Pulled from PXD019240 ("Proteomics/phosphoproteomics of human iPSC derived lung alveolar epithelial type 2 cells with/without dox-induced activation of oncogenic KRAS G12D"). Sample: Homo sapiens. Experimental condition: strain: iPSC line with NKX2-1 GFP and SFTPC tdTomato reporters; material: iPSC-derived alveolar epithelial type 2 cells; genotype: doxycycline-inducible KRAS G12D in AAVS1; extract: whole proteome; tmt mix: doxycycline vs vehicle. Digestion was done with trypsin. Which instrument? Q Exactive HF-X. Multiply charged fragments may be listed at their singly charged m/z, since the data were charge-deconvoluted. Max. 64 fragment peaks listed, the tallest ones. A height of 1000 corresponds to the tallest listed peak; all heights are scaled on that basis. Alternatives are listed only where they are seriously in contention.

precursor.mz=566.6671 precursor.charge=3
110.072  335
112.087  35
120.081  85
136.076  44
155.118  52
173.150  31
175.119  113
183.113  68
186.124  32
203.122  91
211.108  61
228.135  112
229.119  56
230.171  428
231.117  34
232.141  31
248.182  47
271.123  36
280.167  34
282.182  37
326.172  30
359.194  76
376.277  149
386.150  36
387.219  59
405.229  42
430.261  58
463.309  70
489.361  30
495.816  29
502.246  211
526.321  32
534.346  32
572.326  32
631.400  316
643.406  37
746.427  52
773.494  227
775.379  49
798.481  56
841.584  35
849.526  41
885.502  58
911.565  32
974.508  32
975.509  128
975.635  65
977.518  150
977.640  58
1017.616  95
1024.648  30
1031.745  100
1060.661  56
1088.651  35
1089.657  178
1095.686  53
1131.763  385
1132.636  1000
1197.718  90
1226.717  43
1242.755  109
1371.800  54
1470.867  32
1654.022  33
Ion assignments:
376.28 → y1
463.31 → y2
534.35 → y3
631.40 → y4
773.49 → b3
120.08 → Imm-F
230.17 → cleaved tag
Top hit: [TMT6plex]-AK[TMT6plex]DFM[Oxidation]PASK[TMT6plex]
Confidence: 0.90
Formula: C68[13C]12H131N14[15N]3O20S
Calculated mass: 1696.9791 Da
Mass error: +0.2 ppm
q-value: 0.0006
Source protein: Telomerase-binding protein EST1A (SMG6, Q86US8)
Residues: 1368-1376
Precursor neutral mass: 1696.979 Da
Order taken from the database: A1-D3, F4-M5